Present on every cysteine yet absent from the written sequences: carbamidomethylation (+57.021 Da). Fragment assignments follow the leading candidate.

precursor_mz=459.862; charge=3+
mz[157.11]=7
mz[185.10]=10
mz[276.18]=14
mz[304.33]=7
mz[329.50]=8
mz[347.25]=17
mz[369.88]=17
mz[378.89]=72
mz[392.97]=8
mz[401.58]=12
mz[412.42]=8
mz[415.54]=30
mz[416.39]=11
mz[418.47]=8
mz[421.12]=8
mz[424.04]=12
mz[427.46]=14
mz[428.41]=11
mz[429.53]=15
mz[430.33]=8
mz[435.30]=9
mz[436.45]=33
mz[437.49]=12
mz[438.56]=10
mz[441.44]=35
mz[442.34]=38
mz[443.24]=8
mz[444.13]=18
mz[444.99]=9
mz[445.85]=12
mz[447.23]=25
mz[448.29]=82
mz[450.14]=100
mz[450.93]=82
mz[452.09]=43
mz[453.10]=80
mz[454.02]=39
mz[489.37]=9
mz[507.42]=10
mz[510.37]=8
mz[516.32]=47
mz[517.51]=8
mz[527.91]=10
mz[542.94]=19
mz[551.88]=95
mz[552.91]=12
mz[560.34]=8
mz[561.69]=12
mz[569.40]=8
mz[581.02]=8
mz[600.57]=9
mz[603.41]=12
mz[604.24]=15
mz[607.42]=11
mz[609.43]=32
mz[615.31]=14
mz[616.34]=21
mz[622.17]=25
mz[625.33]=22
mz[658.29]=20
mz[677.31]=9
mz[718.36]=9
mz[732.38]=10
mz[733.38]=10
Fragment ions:
- 412.42: y3 +HKK
- 625.33: y5 +NV
- 378.89: y6 2+ +M
- 436.45: y7 2+ +D
- 516.32: y8 2+ +C
- 551.88: y9 2+ +A
- 609.43: y10 2+ +D
- 276.18: b2 +CD
- 347.25: b3 +A
- 622.17: b5 +CD
- 616.34: b10 2+
- 304.33: y5-H2O 2+
Sequences that fit:
1. CDACDMNVHKK	near certain
Calculated monoisotopic mass: 1376.5635 Da; Backbone bonds with an ion: 8 of 10; Neutral mass: 1376.564 Da; Residues the ladder does not order: N7-V8, H9-K10

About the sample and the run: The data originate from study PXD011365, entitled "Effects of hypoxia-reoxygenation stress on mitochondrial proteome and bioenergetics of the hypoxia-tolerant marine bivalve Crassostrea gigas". organism=Magallana gigas. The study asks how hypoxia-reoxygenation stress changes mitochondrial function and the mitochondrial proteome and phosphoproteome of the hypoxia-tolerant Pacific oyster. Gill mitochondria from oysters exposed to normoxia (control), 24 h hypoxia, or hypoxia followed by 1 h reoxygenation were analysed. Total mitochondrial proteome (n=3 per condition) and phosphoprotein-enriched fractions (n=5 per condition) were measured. Recorded for this sample: material: gill mitochondria; extract: phosphoprotein-enriched mitochondrial proteins. The digestion used trypsin. The fragment scans are low resolution (about ±0.5 m/z).